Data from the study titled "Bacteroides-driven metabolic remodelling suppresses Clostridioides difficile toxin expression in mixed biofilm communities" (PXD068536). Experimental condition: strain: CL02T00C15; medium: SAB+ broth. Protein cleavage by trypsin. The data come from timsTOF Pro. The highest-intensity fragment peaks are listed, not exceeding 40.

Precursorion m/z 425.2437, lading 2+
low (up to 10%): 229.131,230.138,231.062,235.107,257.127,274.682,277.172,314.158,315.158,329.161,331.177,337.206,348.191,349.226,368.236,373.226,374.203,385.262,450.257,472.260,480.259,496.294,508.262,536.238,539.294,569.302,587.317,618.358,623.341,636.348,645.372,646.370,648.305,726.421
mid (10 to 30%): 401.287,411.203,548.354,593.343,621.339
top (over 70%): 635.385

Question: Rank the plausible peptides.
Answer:
* DVSFLLR (prob. 85%)

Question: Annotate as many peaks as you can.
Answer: y3 (401.287), y4 (548.354), y4(2+) (274.682), y5 (635.385), y5-NH3 (618.358), internal SF (235.107), internal SFL (348.191)